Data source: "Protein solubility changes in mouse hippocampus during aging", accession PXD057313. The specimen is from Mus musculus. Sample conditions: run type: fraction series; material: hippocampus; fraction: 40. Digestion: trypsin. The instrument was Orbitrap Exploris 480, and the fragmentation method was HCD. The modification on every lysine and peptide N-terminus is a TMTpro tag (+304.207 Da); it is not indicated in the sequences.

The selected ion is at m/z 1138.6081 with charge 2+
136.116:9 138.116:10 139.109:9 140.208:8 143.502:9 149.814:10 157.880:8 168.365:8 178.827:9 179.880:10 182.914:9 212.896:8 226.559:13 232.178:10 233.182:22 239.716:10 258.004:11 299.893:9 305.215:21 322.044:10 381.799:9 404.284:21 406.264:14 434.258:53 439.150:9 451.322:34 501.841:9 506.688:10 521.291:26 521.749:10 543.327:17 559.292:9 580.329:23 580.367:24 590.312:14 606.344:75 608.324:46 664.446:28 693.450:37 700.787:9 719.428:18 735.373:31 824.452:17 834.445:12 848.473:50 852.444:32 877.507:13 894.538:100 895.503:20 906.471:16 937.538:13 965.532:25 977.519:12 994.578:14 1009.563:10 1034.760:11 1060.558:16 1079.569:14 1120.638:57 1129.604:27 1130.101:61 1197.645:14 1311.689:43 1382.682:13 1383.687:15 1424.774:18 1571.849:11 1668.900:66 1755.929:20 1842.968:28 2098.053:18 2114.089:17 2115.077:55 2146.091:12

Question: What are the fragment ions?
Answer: [(664.446, "y3"), (894.538, "y5"), (1009.563, "y6"), (1197.645, "y8"), (1311.689, "y9"), (1424.774, "y10"), (1571.849, "y11"), (1668.900, "y12"), (1755.929, "y13"), (1842.968, "y14"), (434.258, "b1"), (521.291, "b2"), (608.324, "b3"), (852.444, "b5"), (965.532, "b6"), (1079.569, "b7"), (1382.682, "b10"), (877.507, "y5-NH3"), (590.312, "b3-H2O"), (406.264, "a1"), (580.329, "a3"), (824.452, "a5"), (937.538, "a6"), (1129.604, "precursor-H2O 2+"), (1130.101, "precursor-NH3 2+"), (559.292, "int. PFINS"), (305.215, "cleaved tag"), (1383.687, "b10 isotope")]

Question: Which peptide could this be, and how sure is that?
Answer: ESSPFINSTDTEKGR
Conf.: 0.99

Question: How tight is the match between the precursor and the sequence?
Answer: The theoretical m/z is 1138.6043, which gives an error of +3.3 ppm.

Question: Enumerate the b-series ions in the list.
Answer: b1, b2, b3, b5, b6, b7 and b10.